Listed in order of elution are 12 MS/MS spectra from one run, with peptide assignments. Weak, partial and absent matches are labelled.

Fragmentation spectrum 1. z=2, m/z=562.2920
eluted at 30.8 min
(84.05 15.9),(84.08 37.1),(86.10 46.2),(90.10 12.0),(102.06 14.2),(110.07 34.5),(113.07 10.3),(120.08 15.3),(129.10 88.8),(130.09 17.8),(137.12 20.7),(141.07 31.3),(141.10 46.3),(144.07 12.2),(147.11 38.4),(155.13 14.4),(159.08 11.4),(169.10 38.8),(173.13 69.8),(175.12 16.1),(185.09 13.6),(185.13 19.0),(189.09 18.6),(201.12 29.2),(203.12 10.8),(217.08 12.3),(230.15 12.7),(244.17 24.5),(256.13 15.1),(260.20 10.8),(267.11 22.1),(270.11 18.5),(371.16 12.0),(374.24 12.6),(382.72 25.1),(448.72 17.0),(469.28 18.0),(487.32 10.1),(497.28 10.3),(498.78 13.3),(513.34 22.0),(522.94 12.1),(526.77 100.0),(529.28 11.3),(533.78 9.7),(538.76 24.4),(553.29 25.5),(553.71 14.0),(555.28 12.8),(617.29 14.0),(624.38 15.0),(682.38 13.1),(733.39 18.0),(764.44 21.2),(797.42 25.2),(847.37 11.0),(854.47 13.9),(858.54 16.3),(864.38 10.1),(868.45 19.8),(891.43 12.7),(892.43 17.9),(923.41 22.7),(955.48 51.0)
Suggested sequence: (+26.02)-GGETEHINLK [60%]
Measured neutral mass: 1122.569 Da
Marked peaks:
m/z 129.10: y1-H2O
m/z 86.10: imm. L/I
m/z 147.11: y1
m/z 84.08: imm. K-NH3
m/z 110.07: imm. H
m/z 141.07: b2
m/z 553.29: parent-H2O++
m/z 270.11: b3
m/z 130.09: y1-NH3
m/z 84.05: b1
m/z 624.38: y5
m/z 102.06: imm. E
m/z 854.47: y7
m/z 374.24: y3
m/z 371.16: b4
m/z 260.20: y2
m/z 113.07: a2
m/z 487.32: y4
m/z 864.38: b8

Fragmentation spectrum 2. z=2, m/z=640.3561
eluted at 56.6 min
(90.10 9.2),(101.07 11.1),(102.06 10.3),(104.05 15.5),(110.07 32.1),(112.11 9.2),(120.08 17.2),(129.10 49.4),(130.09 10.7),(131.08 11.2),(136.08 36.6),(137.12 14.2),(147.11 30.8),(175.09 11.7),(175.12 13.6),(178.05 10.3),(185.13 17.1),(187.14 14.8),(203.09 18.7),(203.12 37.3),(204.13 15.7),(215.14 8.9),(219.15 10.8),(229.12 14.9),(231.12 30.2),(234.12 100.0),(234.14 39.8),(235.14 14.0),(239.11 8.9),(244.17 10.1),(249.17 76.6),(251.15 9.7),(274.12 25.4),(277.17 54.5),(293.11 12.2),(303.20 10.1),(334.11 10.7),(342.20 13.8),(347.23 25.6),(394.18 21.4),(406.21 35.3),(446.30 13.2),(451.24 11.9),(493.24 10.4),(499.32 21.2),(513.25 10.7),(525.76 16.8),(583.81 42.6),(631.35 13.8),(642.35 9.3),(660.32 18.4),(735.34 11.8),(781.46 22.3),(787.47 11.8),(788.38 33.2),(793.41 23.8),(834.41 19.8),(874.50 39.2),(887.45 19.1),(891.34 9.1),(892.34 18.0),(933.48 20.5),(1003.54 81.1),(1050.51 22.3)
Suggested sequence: (+26.02)-IHESGANVVLSK [75%]
Measured neutral mass: 1278.698 Da
Marked peaks:
m/z 1003.54: y10
m/z 249.17: a2
m/z 277.17: b2
m/z 129.10: y1-H2O
m/z 234.14: y2
m/z 874.50: y9
m/z 406.21: b3
m/z 110.07: imm. H
m/z 147.11: y1
m/z 347.23: y3
m/z 933.48: b9
m/z 834.41: b8
m/z 631.35: parent-H2O++
m/z 446.30: y4
m/z 735.34: b7
m/z 787.47: y8
m/z 130.09: y1-NH3
m/z 493.24: b4
m/z 102.06: imm. E
m/z 112.11: a1

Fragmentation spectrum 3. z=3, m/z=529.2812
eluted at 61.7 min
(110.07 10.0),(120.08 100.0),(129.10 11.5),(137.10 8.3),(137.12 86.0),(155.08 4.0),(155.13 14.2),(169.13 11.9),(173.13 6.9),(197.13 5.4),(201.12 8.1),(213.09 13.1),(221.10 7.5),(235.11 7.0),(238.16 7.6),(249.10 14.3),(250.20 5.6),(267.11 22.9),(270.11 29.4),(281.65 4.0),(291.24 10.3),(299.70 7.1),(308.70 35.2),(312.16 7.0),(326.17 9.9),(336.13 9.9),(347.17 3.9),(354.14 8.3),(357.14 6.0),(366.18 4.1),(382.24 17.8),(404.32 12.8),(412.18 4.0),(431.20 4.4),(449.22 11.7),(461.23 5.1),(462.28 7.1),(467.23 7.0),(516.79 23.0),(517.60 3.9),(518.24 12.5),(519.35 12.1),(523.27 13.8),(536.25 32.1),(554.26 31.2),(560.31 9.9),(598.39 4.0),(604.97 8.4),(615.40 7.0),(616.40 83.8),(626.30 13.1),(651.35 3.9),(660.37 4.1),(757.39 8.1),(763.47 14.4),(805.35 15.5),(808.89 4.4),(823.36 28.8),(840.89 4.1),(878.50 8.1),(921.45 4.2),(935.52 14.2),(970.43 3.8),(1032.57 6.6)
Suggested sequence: EHSISPGDFPDIK(+8.01)K(+8.01) [99%]
Share of listed intensity explained: 83% | Backbone bonds with an ion: 12 of 13 | Measured neutral mass: 1584.822 Da | Residues the ladder does not order: E1-H2
Marked peaks:
m/z 120.08: imm. F
m/z 137.12: y1-H2O
m/z 616.40: y5
m/z 308.70: y5++
m/z 536.25: b5-H2O
m/z 554.26: b5
m/z 270.11: internal PGD
m/z 823.36: b8
m/z 516.79: y9++
m/z 267.11: b2
m/z 382.24: y6++
m/z 805.35: b8-H2O
m/z 763.47: y6
m/z 249.10: b2-H2O
m/z 935.52: y8
m/z 155.13: y1
m/z 523.27: parent-H2O+++
m/z 213.09: internal PD
m/z 404.32: y3
m/z 519.35: y4
m/z 449.22: b4-H2O
m/z 291.24: y2
m/z 110.07: imm. H
m/z 326.17: internal PDI
m/z 560.31: y10++
m/z 336.13: b3-H2O
m/z 354.14: b3
m/z 878.50: y7
m/z 201.12: internal SI
m/z 462.28: internal PDIK(+8.01)
m/z 299.70: y5-H2O++
m/z 467.23: b4
m/z 173.13: internal SI-CO
m/z 1032.57: y9
m/z 357.14: internal SPGD
m/z 250.20: internal IK(+8.01)
m/z 660.37: y12++
m/z 598.39: y5-H2O
m/z 155.08: internal PG
m/z 412.18: b8++
m/z 970.43: b9

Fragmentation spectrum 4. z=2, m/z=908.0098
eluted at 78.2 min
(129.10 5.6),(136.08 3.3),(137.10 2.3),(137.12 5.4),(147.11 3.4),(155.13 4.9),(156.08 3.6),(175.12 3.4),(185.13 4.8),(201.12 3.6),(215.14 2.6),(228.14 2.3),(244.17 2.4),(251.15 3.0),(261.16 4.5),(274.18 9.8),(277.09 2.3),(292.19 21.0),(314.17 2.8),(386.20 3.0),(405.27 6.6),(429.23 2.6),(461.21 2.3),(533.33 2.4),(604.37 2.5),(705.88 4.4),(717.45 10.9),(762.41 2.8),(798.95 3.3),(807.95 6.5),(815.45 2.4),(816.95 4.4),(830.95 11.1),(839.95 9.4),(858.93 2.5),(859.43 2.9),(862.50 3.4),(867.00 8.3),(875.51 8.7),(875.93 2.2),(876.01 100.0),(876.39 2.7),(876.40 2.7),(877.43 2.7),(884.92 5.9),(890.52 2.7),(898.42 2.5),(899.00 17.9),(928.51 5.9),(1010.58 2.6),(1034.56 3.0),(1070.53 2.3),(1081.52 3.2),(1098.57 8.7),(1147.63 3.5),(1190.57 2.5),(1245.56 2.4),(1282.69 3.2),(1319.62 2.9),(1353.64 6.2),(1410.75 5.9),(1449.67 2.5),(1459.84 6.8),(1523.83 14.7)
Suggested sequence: IFLAM(+15.99)GR(+10.01)PADIAQLHK(+8.01) [99%]
Share of listed intensity explained: 60% | Backbone bonds with an ion: 8 of 15 | Measured neutral mass: 1814.005 Da | Residues the ladder does not order: I1-F2, L3-R7, P8-D10
Marked peaks:
m/z 876.01: parent-CH4SO++
m/z 292.19: y2
m/z 899.00: parent-H2O++
m/z 1523.83: b14
m/z 830.95: b15++
m/z 717.45: y6
m/z 274.18: y2-H2O
m/z 1098.57: b10
m/z 405.27: y3
m/z 1410.75: b13
m/z 137.12: y1-H2O
m/z 155.13: y1
m/z 261.16: b2
m/z 705.88: b13++
m/z 1282.69: b12
m/z 1034.56: b10-CH4SO
m/z 762.41: b14++
m/z 604.37: y5
m/z 533.33: y4
m/z 815.45: b7

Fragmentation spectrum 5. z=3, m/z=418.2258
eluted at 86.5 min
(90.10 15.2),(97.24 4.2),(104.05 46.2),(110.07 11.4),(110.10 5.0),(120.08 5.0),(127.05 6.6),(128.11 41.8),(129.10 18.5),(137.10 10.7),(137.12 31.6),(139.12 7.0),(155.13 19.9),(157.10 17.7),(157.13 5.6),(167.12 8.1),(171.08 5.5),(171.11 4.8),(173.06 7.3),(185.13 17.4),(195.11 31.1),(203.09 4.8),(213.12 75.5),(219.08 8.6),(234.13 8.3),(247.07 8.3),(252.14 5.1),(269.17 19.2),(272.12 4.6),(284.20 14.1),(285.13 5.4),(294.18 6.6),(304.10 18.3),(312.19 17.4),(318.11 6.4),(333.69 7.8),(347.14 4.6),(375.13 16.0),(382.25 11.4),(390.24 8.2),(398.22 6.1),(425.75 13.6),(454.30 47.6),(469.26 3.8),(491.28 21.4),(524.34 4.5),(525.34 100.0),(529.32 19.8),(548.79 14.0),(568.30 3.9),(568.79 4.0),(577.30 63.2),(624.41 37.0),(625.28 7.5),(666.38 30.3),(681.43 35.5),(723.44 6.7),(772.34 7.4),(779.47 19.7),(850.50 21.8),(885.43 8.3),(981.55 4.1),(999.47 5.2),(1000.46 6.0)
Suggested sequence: VGDMALHFLNK(+8.01) [99%]
Share of listed intensity explained: 45% | Backbone bonds with an ion: 10 of 10 | Measured neutral mass: 1251.656 Da | Residues the ladder does not order: none
Marked peaks:
m/z 577.30: y10++
m/z 104.05: imm. M
m/z 137.12: y1-H2O
m/z 666.38: y5
m/z 850.50: y7
m/z 491.28: y8++
m/z 155.13: y1
m/z 529.32: y4
m/z 779.47: y6
m/z 269.17: y2
m/z 129.10: a2
m/z 304.10: internal GDM
m/z 157.10: b2
m/z 375.13: internal GDMA
m/z 548.79: y9++
m/z 425.75: y7++
m/z 110.07: imm. H
m/z 382.25: y3
m/z 390.24: y6++
m/z 333.69: y5++
m/z 318.11: internal DMA
m/z 398.22: internal LHF
m/z 252.14: y2-NH3
m/z 120.08: imm. F
m/z 272.12: b3
m/z 981.55: y8
m/z 568.79: y10-NH3++
m/z 568.30: y10-H2O++
m/z 469.26: internal ALHF

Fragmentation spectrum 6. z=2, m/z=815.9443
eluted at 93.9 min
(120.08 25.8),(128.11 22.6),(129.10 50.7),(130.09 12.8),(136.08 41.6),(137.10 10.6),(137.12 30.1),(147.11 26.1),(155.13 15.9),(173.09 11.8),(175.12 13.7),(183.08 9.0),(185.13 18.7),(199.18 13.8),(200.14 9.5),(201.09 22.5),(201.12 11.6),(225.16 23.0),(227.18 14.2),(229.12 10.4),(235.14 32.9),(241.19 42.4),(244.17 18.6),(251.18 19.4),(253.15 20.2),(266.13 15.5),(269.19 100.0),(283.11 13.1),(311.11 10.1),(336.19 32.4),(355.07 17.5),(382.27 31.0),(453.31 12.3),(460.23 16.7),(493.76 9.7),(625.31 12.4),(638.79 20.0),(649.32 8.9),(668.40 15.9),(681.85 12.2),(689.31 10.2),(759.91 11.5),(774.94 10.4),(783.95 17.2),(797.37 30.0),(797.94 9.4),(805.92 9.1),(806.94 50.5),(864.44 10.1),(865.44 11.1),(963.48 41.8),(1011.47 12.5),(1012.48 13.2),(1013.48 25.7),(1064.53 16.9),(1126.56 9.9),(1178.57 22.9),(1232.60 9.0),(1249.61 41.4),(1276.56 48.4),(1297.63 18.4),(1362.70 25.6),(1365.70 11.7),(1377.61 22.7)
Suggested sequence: (+42.01)-ILIANTPM(+15.99)DTDKIK [35%]
Measured neutral mass: 1629.874 Da
Marked peaks:
m/z 269.19: b2
m/z 129.10: y1-H2O
m/z 806.94: parent-H2O++
m/z 241.19: a2
m/z 963.48: y8
m/z 1249.61: y11
m/z 382.27: b3
m/z 147.11: y1
m/z 1362.70: y12
m/z 1178.57: y10
m/z 128.11: a1
m/z 251.18: b2-H2O
m/z 783.95: parent-CH4SO++
m/z 1064.53: y9
m/z 668.40: b6
m/z 130.09: y1-NH3
m/z 625.31: y11++
m/z 453.31: b4
m/z 681.85: y12++

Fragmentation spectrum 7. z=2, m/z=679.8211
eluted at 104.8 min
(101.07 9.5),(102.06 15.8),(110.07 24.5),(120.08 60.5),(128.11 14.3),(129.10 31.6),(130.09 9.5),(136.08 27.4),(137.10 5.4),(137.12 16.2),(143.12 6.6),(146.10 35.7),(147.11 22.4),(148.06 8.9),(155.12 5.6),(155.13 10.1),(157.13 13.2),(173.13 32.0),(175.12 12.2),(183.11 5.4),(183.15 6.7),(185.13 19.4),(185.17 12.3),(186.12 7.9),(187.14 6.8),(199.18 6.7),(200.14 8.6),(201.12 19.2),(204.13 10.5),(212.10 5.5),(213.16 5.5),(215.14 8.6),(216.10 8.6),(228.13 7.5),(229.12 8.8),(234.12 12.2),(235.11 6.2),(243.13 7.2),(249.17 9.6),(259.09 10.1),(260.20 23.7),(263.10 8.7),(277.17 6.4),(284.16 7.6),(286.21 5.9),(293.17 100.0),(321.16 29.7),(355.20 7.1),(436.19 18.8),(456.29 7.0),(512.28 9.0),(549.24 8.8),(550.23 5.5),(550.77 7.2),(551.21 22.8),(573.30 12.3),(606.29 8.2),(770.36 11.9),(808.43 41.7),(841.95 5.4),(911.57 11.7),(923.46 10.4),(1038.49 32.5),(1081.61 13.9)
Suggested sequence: (+26.02)-FFDDPAQHDLK [40%]
Measured neutral mass: 1357.628 Da
Marked peaks:
m/z 293.17: a2
m/z 120.08: imm. F
m/z 808.43: y7
m/z 146.10: a1
m/z 1038.49: y9
m/z 129.10: y1-H2O
m/z 321.16: b2
m/z 110.07: imm. H
m/z 260.20: y2
m/z 551.21: b4
m/z 147.11: y1
m/z 201.12: internal DL-CO
m/z 436.19: b3
m/z 923.46: y8
m/z 130.09: y1-NH3
m/z 101.07: imm. Q
m/z 512.28: y4
m/z 229.12: internal DL
m/z 549.24: internal PAQHD
m/z 263.10: internal FD
m/z 235.11: internal FD-CO
m/z 550.23: b9++

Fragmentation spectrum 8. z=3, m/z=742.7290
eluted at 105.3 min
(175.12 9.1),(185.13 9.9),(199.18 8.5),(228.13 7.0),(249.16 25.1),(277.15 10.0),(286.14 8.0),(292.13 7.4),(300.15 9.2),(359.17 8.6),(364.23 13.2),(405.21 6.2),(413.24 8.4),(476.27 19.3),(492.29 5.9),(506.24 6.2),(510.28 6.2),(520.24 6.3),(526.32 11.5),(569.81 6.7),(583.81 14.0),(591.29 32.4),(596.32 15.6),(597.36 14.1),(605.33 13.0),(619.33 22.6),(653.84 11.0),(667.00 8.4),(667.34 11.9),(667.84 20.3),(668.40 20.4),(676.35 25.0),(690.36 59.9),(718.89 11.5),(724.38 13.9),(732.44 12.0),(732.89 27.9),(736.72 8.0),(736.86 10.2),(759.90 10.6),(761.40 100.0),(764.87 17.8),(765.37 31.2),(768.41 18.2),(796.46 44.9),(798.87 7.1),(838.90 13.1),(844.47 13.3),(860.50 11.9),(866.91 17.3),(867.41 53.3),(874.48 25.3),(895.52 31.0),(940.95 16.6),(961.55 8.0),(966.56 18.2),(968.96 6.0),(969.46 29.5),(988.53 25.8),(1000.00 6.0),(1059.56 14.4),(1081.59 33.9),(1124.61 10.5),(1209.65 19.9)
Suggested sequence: ILHQHKDFFANLAVDAVMR picked at isotope +1 [99%]
Share of listed intensity explained: 47% | Backbone bonds with an ion: 12 of 18 | Measured neutral mass: 2225.165 Da (M+1 peak) | Residues the ladder does not order: H5-F8, A16-M18
Marked peaks:
m/z 761.40: y7
m/z 690.36: y6
m/z 591.29: y5
m/z 732.89: b12++
m/z 988.53: y9
m/z 874.48: y8
m/z 676.35: b11++
m/z 619.33: b10++
m/z 667.84: b11-NH3++
m/z 476.27: y4
m/z 768.41: b13++
m/z 1059.56: y10
m/z 583.81: b9++
m/z 724.38: b12-NH3++
m/z 364.23: b3
m/z 667.34: b11-H2O++
m/z 759.90: b13-NH3++
m/z 185.13: internal LA
m/z 175.12: y1
m/z 199.18: a2
m/z 667.00: y17+++
m/z 286.14: internal AVD
m/z 736.72: parent-NH3+++
m/z 228.13: internal NL
m/z 510.28: b8++
m/z 1000.00: y17++
m/z 492.29: b4

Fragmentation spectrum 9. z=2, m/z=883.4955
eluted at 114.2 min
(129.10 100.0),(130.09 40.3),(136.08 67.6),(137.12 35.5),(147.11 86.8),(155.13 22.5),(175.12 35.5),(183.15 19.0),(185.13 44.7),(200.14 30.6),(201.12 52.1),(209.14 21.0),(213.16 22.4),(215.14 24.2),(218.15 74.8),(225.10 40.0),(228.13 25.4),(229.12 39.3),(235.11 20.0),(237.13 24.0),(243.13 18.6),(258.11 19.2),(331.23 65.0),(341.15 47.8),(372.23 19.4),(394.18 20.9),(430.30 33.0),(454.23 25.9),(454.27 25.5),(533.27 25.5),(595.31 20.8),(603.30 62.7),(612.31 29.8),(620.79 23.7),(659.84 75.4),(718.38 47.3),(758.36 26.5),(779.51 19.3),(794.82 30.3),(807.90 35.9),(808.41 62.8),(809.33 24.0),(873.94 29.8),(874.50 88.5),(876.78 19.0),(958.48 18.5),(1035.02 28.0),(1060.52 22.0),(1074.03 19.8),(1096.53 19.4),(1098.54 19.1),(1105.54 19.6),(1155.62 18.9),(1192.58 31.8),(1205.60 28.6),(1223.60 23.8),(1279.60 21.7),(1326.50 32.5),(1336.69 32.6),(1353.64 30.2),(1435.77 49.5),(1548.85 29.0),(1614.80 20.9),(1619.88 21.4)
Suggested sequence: no peptide assigned
Measured neutral mass: 1764.976 Da

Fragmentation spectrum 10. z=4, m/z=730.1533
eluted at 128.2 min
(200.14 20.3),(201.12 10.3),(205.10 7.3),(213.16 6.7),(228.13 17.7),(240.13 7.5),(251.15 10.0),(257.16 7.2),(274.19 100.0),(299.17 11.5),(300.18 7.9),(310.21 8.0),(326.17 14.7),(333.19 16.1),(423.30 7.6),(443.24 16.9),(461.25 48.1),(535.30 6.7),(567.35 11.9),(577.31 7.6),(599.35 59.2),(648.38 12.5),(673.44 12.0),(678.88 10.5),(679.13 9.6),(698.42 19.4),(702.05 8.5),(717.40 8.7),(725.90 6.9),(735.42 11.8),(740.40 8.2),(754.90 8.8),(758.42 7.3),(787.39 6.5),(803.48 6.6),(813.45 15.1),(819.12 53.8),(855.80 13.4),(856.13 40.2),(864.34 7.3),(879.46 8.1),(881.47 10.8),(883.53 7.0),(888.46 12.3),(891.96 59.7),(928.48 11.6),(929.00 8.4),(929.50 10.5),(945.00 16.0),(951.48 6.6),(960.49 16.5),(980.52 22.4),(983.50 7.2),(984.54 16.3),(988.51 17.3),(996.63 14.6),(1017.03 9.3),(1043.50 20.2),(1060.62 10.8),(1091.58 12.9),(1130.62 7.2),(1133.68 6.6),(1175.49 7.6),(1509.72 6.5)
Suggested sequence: GFKQPVLLLHPLGGWTKDDDVPLDVR picked at isotope +2 [90%]
Share of listed intensity explained: 60% | Backbone bonds with an ion: 12 of 25 | Measured neutral mass: 2916.584 Da (M+2 peak) | Residues the ladder does not order: G1-F2, P5-L8, P11-K17, P22-D24, V25-R26
Marked peaks:
m/z 274.19: y2
m/z 891.96: y16++
m/z 599.35: y5
m/z 819.12: y22+++
m/z 461.25: b4
m/z 1043.50: y9
m/z 698.42: y6
m/z 228.13: internal LGG
m/z 443.24: b4-H2O
m/z 960.49: y17++
m/z 333.19: b3
m/z 813.45: y7
m/z 326.17: internal PLD
m/z 996.63: b9
m/z 673.44: internal PVLLLH
m/z 567.35: b10++
m/z 928.48: y8
m/z 881.47: b24+++
m/z 251.15: internal LH
m/z 1017.03: y18++
m/z 310.21: internal PVL
m/z 300.18: y5++
m/z 423.30: internal PVLL
m/z 205.10: b2
m/z 257.16: y2-NH3
m/z 883.53: b8
m/z 213.16: internal VL
m/z 951.48: y17-H2O++
m/z 1133.68: b10

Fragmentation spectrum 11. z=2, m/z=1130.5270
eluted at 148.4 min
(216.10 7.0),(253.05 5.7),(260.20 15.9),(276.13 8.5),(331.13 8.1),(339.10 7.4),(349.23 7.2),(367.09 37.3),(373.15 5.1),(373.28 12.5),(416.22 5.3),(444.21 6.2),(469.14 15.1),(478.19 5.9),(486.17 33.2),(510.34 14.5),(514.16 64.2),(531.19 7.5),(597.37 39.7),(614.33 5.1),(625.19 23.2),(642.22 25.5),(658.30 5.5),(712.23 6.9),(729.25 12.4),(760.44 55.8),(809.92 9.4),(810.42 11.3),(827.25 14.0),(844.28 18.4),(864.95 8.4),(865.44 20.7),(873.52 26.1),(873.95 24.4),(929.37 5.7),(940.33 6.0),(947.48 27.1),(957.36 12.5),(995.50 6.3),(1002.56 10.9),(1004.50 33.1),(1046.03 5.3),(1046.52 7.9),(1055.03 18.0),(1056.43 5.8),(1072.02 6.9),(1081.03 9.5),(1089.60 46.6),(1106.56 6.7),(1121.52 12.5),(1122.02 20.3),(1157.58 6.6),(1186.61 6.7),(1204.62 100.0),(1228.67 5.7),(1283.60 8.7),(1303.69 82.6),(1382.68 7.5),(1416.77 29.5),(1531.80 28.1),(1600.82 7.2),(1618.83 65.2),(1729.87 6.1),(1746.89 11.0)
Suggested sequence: C(+47.98)TNFQSDIVDSEIYSHLLK [90%]
Share of listed intensity explained: 91% | Backbone bonds with an ion: 17 of 18 | Measured neutral mass: 2259.039 Da | Residues the ladder does not order: L18-K19
Marked peaks:
m/z 1204.62: y10
m/z 1303.69: y11
m/z 1618.83: y14
m/z 514.16: b4
m/z 760.44: y6
m/z 1089.60: y9
m/z 597.37: y5
m/z 367.09: b3
m/z 486.17: a4
m/z 1004.50: y17++
m/z 1416.77: y12
m/z 1531.80: y13
m/z 947.48: y16++
m/z 873.52: y7
m/z 642.22: b5
m/z 873.95: y15++
m/z 625.19: b5-NH3
m/z 865.44: y15-NH3++
m/z 1122.02: parent-NH3++
m/z 844.28: b7
m/z 1055.03: y18++
m/z 260.20: y2
m/z 510.34: y4
m/z 827.25: b7-NH3
m/z 373.28: y3
m/z 957.36: b8
m/z 1121.52: parent-H2O++
m/z 729.25: b6
m/z 810.42: y14++ 13C
m/z 1746.89: y15
m/z 1002.56: y8
m/z 809.92: y14++
m/z 276.13: internal FQ
m/z 864.95: y15-H2O++
m/z 331.13: internal QSD
m/z 1046.52: y18-NH3++
m/z 339.10: a3
m/z 1600.82: y14-H2O
m/z 216.10: internal TN
m/z 712.23: b6-NH3
m/z 1186.61: y10-H2O
m/z 995.50: y17-H2O++
m/z 444.21: internal QSDI
m/z 1729.87: y15-NH3
m/z 940.33: b8-NH3
m/z 478.19: internal FQSD
m/z 1056.43: b9
m/z 253.05: b2
m/z 929.37: a8
m/z 1046.03: y18-H2O++

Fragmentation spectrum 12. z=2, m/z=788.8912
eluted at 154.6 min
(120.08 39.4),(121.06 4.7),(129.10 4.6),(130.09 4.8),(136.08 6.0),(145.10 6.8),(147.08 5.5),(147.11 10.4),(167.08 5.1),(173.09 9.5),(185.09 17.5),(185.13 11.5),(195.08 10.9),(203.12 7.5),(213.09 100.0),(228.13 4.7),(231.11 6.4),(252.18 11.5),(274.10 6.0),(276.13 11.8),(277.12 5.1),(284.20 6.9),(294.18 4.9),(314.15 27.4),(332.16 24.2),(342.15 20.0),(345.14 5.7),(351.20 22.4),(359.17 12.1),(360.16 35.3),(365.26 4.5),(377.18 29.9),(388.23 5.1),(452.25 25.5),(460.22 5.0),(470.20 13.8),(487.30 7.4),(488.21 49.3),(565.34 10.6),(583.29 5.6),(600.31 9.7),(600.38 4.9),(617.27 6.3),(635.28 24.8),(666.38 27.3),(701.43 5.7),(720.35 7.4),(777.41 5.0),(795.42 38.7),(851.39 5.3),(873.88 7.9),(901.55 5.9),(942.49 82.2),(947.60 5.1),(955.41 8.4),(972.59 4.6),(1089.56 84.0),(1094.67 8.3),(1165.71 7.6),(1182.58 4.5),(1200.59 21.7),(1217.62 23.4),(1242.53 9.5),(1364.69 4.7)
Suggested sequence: (+26.02)-EGFQFFETLTGFK [85%]
Share of listed intensity explained: 73% | Backbone bonds with an ion: 11 of 12 | Measured neutral mass: 1575.768 Da | Residues the ladder does not order: E1-G2
Marked peaks:
m/z 213.09: b2
m/z 1089.56: y9
m/z 942.49: y8
m/z 488.21: b4
m/z 120.08: imm. F
m/z 795.42: y7
m/z 360.16: b3
m/z 666.38: y6
m/z 452.25: y4
m/z 635.28: b5
m/z 332.16: a3
m/z 1217.62: y10
m/z 351.20: y3
m/z 1200.59: y10-NH3
m/z 342.15: b3-H2O
m/z 185.09: a2
m/z 470.20: b4-H2O
m/z 276.13: internal FQ
m/z 195.08: b2-H2O
m/z 565.34: y5
m/z 147.11: y1
m/z 600.31: y10-H2O++
m/z 617.27: b5-H2O
m/z 277.12: internal FE
m/z 777.41: y7-H2O
m/z 460.22: a4
m/z 294.18: y2
m/z 130.09: y1-NH3
m/z 1364.69: y11
m/z 129.10: y1-H2O

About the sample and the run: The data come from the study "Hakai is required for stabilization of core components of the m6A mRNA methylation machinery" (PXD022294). The sample derives from Drosophila melanogaster. The sample: strain: S2R+; material: cells; silac mix: Hakai knockdown (heavy) vs lacZ control knockdown (light), forward. Proteins were subjected to digestion with trypsin. Acquired on Q Exactive Plus with HCD.